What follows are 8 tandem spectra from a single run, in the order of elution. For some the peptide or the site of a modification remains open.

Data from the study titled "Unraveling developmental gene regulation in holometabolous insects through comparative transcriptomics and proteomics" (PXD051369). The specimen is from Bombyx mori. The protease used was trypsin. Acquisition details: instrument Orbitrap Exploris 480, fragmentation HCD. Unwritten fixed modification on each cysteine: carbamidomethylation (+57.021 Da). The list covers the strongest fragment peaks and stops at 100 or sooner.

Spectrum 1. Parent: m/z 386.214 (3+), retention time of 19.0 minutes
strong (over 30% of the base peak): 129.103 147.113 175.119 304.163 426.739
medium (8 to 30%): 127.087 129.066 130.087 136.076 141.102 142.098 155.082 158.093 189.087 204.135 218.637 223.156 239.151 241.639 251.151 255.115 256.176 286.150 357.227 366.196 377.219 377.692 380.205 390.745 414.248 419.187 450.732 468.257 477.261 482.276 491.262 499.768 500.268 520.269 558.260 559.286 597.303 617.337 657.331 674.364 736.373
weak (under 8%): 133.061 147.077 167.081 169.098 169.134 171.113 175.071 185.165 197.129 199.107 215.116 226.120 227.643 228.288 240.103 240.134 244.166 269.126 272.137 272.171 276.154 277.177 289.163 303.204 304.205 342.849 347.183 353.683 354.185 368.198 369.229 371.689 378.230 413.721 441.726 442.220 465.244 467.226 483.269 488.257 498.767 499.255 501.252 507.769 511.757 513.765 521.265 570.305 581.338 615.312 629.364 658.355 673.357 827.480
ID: VREPVRDER at M+1 - 0.98
Elemental formula: C47H82N18O16; Theoretical neutral mass: 1154.6156 Da; Matched intensity: 44%; Bond coverage: 6 of 8; Protein match: Eukaryotic translation initiation factor 3 subunit A (A0A8R2APM8); Position in protein: 933-941; Observed mass: 1155.620 Da (M+1 peak); Residues the ladder does not order: V1-R2, E3-P4
Fragment annotation: y(1)-NH3 (158.093) | internal-PV-CO (169.134) | y(1) (175.119) | internal-PV (197.129) | b(2)-NH3 (239.151) | b(4)²⁺ (241.639) | b(2) (256.176) | internal-RD (272.137) | y(2)-H2O (286.150) | y(2) (304.163) | a(3) (357.227) | b(3)-NH3 (368.198) | b(6)²⁺ (369.229) | y(6)-NH3²⁺ (377.692) | precursor-NH3³⁺ (380.205) | y(3) (419.187) | b(7)²⁺ (426.739) | y(7)-H2O²⁺ (441.726) | y(7)-NH3²⁺ (442.220) | y(7)²⁺ (450.732) | b(4)-NH3 (465.244) | internal-PVRD (468.257) | b(4) (482.276) | b(8)²⁺ (491.262) | y(8)-NH3²⁺ (520.269) | y(4)-NH3 (558.260) | b(5) (581.338) | internal-PVRDE (597.303) | y(5)-NH3 (657.331) | y(5) (674.364)

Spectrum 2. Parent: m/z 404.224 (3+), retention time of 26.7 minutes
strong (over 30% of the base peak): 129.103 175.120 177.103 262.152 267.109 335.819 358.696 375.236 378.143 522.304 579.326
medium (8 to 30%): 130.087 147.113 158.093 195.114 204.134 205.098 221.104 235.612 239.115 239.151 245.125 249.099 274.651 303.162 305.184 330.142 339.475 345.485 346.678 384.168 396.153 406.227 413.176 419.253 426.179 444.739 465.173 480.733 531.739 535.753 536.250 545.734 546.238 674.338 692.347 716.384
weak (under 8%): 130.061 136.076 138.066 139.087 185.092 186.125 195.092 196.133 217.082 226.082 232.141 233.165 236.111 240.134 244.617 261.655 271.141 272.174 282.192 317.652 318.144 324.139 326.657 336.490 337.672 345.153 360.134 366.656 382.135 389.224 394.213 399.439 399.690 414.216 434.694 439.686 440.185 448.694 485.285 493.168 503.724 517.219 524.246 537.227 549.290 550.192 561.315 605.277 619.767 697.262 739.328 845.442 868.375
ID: no reliable match
Observed mass: 1209.650 Da

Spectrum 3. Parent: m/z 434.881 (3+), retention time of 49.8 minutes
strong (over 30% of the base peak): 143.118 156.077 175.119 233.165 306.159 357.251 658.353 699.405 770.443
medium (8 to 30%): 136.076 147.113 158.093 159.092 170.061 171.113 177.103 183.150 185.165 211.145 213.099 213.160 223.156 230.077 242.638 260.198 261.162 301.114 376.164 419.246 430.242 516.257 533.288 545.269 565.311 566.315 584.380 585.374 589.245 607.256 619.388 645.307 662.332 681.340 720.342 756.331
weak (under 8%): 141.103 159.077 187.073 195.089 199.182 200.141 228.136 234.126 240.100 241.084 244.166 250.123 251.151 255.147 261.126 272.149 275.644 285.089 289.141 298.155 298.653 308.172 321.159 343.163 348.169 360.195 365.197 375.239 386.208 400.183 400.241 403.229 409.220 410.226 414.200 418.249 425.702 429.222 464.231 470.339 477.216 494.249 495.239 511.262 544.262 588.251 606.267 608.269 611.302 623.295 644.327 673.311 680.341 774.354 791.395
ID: (+42.01)-KHGFEENLMR - 0.90
Elemental formula: C56H87N17O17S; Theoretical neutral mass: 1301.6187 Da; Matched intensity: 23%; Bond coverage: 8 of 9; Protein match: Lysozyme (P48816); Position in protein: 32-41; Observed mass: 1301.621 Da; Residues the ladder does not order: F4-E5
Fragment annotation: a(1) (143.118) | y(1)-NH3 (158.093) | b(1) (171.113) | y(1) (175.119) | y(2) (306.159) | b(2) (308.172) | b(5)²⁺ (321.159) | b(3)-NH3 (348.169) | b(3) (365.197) | y(3) (419.246) | b(4)-H2O (494.249) | b(4)-NH3 (495.239) | y(4)-NH3 (516.257) | y(4) (533.288) | b(5)-H2O (623.295) | y(5)-NH3 (645.307) | y(5) (662.332) | y(6)-NH3 (774.354)

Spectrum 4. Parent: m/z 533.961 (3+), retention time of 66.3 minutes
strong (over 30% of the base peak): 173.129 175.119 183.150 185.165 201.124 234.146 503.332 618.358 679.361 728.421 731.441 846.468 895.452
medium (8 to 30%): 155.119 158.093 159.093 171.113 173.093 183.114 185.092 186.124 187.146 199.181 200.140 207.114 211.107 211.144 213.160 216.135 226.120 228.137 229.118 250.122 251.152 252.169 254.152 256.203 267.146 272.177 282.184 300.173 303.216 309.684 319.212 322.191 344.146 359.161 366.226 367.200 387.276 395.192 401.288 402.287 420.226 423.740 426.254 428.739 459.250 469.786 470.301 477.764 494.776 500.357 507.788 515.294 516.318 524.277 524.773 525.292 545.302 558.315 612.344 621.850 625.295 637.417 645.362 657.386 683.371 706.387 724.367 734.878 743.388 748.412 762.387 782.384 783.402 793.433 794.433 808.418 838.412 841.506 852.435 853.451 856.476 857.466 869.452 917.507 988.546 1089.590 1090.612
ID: NLT(-18.01)TVTAADLDTVKR - 0.80 / NLTT(-18.01)VTAADLDTVKR - 0.10
Too few site-determining ions to place the modification firmly.
Observed mass: 1598.861 Da
Fragment annotation, assuming the first: y(1)-NH3 (158.093) | y(1) (175.119) | a(2) (200.140) | b(2)-NH3 (211.107) | b(2) (228.137) | y(4)²⁺ (252.169) | y(2) (303.216) | y(5)²⁺ (309.684) | internal-DLD (344.146) | y(6)²⁺ (366.226) | b(4)-NH3 (395.192) | y(3) (402.287) | y(7)²⁺ (423.740) | y(8)²⁺ (459.250) | y(9)²⁺ (494.776) | y(4) (503.332) | y(10)²⁺ (545.302) | b(6) (612.344) | y(5) (618.358) | y(12)²⁺ (645.362) | b(7) (683.371) | y(6) (731.441) | y(7) (846.468) | b(9) (869.452) | y(8) (917.507) | y(9) (988.546) | y(10) (1089.590)

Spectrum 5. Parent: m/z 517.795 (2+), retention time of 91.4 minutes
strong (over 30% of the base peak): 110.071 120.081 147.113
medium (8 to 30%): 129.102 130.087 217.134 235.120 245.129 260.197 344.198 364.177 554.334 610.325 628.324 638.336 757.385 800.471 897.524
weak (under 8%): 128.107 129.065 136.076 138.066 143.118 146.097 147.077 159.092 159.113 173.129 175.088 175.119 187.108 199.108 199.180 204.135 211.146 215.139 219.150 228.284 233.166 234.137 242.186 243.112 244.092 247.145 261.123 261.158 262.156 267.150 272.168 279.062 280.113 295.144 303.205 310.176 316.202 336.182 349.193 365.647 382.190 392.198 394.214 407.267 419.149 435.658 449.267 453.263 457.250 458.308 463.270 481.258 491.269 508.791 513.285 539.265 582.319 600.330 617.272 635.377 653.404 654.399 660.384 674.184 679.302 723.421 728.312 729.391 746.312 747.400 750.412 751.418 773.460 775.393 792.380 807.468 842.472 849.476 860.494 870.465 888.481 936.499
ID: HPFVFFLK - 0.99
Elemental formula: C55H75N11O9; Theoretical neutral mass: 1033.5749 Da; Matched intensity: 77%; Bond coverage: 7 of 7; Observed mass: 1033.575 Da; Specificity: one end was not made by the enzyme; Residues the ladder does not order: none
Fragment annotation: imm(H) (110.071) | imm(F) (120.081) | y(1)-H2O (129.102) | y(1)-NH3 (130.087) | y(1) (147.113) | internal-PF-CO (217.134) | internal-FV-CO (219.150) | b(2) (235.120) | y(2)-H2O (242.186) | internal-PF (245.129) | internal-FV (247.145) | y(2) (260.197) | internal-FF-CO (267.150) | internal-FF (295.144) | internal-PFV (344.198) | b(3)-H2O (364.177) | b(3) (382.190) | internal-FVF (394.214) | y(3) (407.267) | y(7)²⁺ (449.267) | a(4) (453.263) | b(4) (481.258) | internal-PFVF (491.269) | precursor-H2O²⁺ (508.791) | y(4) (554.334) | a(5) (600.330) | b(5) (628.324) | internal-PFVFF (638.336) | y(5) (653.404) | a(6) (747.400) | internal-PFVFFL (751.418) | b(6)-H2O (757.385) | b(6) (775.393) | y(6) (800.471) | b(7)-H2O (870.465) | b(7) (888.481) | y(7) (897.524)

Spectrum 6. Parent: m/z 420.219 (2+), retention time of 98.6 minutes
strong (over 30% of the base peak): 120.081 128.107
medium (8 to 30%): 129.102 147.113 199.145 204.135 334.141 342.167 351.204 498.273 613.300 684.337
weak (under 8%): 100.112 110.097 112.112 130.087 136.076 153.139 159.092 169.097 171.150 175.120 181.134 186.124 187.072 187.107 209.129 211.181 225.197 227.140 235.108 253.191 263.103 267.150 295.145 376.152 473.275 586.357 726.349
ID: (+42.01)-LADFFGK - 0.85
Elemental formula: C41H58N8O11; Theoretical neutral mass: 838.4225 Da; Matched intensity: 88%; Bond coverage: 6 of 6; Protein match: Lipocalin/cytosolic fatty-acid binding domain-containing protein (101745319, A0A8R2AL07); Position in protein: 37-43; Observed mass: 838.423 Da; Residues the ladder does not order: none
Fragment annotation: imm(F) (120.081) | a(1) (128.107) | y(1)-H2O (129.102) | y(1)-NH3 (130.087) | y(1) (147.113) | y(2)-H2O (186.124) | internal-AD (187.072) | y(2)-NH3 (187.107) | a(2) (199.145) | y(2) (204.135) | b(2)-H2O (209.129) | b(2) (227.140) | internal-DF-CO (235.108) | internal-DF (263.103) | internal-FF-CO (267.150) | internal-FF (295.145) | internal-ADF (334.141) | b(3) (342.167) | y(3) (351.204) | y(4) (498.273) | y(5) (613.300) | y(6) (684.337)

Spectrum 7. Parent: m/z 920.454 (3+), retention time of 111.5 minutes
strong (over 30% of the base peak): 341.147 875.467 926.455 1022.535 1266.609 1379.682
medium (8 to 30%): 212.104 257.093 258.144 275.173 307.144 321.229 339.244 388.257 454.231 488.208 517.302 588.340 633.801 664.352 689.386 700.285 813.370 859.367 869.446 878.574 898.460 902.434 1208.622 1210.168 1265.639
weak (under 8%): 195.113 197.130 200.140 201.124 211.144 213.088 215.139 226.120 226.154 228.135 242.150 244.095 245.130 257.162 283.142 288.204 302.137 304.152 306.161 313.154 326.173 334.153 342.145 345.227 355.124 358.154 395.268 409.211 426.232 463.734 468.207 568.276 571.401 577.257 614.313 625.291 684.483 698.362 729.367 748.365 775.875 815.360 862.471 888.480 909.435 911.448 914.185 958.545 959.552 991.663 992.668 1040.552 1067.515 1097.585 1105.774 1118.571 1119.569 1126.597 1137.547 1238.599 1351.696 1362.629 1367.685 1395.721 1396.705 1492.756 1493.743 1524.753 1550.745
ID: GCNRPDLLPNEINGWFWTAELQK at M+1 - 0.99
Elemental formula: C124H184N34O36S; Theoretical neutral mass: 2757.3333 Da; Matched intensity: 65%; Bond coverage: 16 of 22; Protein match: C-type lectin (767624, Q06FJ6); Position in protein: 113-135; Observed mass: 2758.340 Da (M+1 peak); Residues the ladder does not order: G1-R4, P5-D6, P9-N10, Q22-K23
Fragment annotation: internal-IN-CO (200.140) | internal-LP (211.144) | internal-PN (212.104) | internal-PD (213.088) | internal-IN (228.135) | internal-LQ (242.150) | internal-NE (244.095) | y(2)-H2O (257.162) | y(2)-NH3 (258.144) | y(2) (275.173) | internal-TAE (302.137) | internal-PDL (326.173) | internal-PNE (341.147) | internal-NGW (358.154) | y(3) (388.257) | internal-LPNE (454.231) | b(8)²⁺ (463.734) | b(4) (488.208) | y(4) (517.302) | internal-PNEIN (568.276) | internal-GWFW (577.257) | y(5) (588.340) | b(11)-NH3²⁺ (625.291) | b(11)²⁺ (633.801) | y(6) (689.386) | b(6) (700.285) | b(14)²⁺ (775.875) | b(7) (813.370) | y(7) (875.467) | a(8) (898.460) | b(8)-NH3 (909.435) | b(8) (926.455) | y(8) (1022.535) | b(10) (1137.547) | y(9) (1208.622) | a(11) (1238.599) | y(10) (1265.639) | b(11) (1266.609) | b(12) (1379.682) | y(12) (1492.756) | b(14) (1550.745)

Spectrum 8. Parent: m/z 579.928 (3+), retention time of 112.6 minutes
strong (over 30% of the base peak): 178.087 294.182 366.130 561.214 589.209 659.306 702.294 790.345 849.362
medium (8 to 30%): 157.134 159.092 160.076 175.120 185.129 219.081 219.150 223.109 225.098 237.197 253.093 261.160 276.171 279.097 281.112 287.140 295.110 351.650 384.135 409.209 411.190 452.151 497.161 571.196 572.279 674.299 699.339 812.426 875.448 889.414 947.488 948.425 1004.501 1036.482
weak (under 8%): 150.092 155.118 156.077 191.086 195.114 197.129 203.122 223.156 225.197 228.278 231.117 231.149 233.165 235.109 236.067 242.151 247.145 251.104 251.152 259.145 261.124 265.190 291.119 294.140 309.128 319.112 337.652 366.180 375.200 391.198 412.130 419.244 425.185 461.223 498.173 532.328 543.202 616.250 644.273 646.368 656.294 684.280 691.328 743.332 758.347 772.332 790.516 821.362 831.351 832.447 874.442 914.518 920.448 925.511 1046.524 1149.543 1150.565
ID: (+26.02)-YM(+15.99)DHIFVMSYDFK - 0.85
Theoretical neutral mass: 1736.7579 Da; Matched intensity: 64%; Bond coverage: 9 of 12; Observed mass: 1736.762 Da; Residues the ladder does not order: Y1-D3, F12-K13
Fragment annotation: internal-MS-CO (191.086) | internal-VM-CO (203.122) | internal-MS (219.081) | internal-FV-CO (219.150) | internal-SY-CO (223.109) | internal-HI-CO (223.156) | internal-DH-CO (225.098) | internal-VM (231.117) | internal-IF-CO (233.165) | internal-FV (247.145) | internal-SY (251.104) | internal-HI (251.152) | internal-DH (253.093) | internal-IF (261.160) | y(2)-H2O (276.171) | internal-YD (279.097) | y(2) (294.182) | b(4)²⁺ (295.110) | a(2) (309.128) | b(2)-H2O (319.112) | b(5)²⁺ (351.650) | internal-SYD (366.130) | internal-DHI (366.180) | y(3)-H2O (391.198) | y(3) (409.209) | b(6)²⁺ (425.185) | b(3) (452.151) | a(4) (561.214) | b(4)-H2O (571.196) | y(4) (572.279) | b(4) (589.209) | y(5) (659.306) | a(5) (674.299) | b(5)-H2O (684.280) | b(5) (702.294) | y(6)-H2O (772.332) | y(6) (790.345) | a(6) (821.362) | b(6)-H2O (831.351) | b(6) (849.362) | y(7) (889.414) | b(7) (948.425) | y(8) (1036.482)